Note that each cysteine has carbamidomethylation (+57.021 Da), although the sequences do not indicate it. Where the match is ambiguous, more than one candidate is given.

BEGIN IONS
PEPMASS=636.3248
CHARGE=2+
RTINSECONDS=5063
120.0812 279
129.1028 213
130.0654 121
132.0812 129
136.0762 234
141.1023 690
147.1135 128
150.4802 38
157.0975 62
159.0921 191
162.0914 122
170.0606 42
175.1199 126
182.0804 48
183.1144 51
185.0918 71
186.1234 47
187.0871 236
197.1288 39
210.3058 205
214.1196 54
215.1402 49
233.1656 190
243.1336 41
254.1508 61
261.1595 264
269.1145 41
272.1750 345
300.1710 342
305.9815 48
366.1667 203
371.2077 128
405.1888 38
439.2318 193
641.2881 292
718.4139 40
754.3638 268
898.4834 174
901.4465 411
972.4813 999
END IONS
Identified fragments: 175.1199 y1, 439.2318 y3, 641.2881 y5, 754.3638 y6, 901.4465 y7, 972.4813 y8, 300.1710 b2, 371.2077 b3, 272.1750 a2, 233.1656 internal FI-CO, 261.1595 internal FI, 120.0812 F immonium, 136.0762 Y immonium, 159.0921 W immonium
Shortlist: {"LWAFISDYTR": "99%"}
PTMs: none; Formula: C61H86N14O16; Theoretical neutral mass: 1270.6346 Da; Error: +0.3 ppm; Explained intensity: 59%; Cleavages seen: 6 of 9; From protein: Glycosyl transferase (CD630_27780, Q183L1); Position in protein: 63-72; Protein's organism: Clostridioides difficile; Measured neutral mass: 1270.635 Da

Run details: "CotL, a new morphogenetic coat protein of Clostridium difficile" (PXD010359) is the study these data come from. Sample source (organism): Clostridioides difficile 630. Experimental condition: strain: 630; material: spores; extract: total spore proteins, urea 8 M. The protein sample was treated with trypsin for digestion. Instrument and fragmentation method: Q Exactive HF, HCD.